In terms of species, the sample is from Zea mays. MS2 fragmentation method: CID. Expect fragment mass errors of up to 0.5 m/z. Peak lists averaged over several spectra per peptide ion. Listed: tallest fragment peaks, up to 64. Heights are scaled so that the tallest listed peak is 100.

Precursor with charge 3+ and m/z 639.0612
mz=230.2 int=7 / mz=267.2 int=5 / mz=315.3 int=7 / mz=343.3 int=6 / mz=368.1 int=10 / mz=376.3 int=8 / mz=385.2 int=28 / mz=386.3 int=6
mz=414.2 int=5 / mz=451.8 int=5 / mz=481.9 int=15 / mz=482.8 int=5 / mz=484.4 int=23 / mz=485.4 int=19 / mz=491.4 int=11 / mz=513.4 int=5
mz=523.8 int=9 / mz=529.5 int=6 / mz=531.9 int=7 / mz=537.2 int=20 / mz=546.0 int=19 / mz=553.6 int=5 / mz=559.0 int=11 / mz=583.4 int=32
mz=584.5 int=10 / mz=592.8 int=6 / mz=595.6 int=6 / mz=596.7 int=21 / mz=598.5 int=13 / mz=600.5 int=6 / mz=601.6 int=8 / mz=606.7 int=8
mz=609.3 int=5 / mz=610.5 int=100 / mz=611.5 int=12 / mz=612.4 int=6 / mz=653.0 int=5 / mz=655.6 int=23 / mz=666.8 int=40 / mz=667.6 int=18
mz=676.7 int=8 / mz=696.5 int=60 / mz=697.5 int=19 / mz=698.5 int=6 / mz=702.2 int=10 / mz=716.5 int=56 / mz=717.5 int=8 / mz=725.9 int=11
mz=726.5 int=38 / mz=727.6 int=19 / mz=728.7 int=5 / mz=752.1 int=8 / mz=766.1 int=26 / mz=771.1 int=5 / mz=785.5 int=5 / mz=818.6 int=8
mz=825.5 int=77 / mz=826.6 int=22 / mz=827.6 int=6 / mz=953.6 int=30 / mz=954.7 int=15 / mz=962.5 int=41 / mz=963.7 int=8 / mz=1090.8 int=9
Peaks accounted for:
mz,ion
385.2,y3 +PLR
484.4,y4 +V
583.4,y5 +V
696.5,y6 +L
962.5,y8 +HE
481.9,y8^2
595.6,y10^2 +VQ
343.3,b1 +(tmt)-I
414.2,b2 +A
598.5,b4 +AI
655.6,b5 +G
726.5,b6 +A
953.6,b8 +VQ
610.5,b10^2 +HE
666.8,b11^2 +L
766.1,b13^2 +VV
601.6,b10-H2O^2
315.3,a1
546.0,y9^2 or b9^2
825.5,y7 or b7
1090.8,y9 or b9
584.5,y5+i
697.5,y6+i
727.6,b6+i
954.7,b8+i
963.7,y8+i
Matches:
#1 (tmt)-IAAIGAVQHELVVPLR (confidence 0.99)
Modifications: a TMT 6/10/11-plex tag on the N-terminus; Explained intensity: 64%; Bonds covered: 10 of 15; Residues whose order the peaks leave open: A3-I4, V7-Q8, H9-E10, P14-R16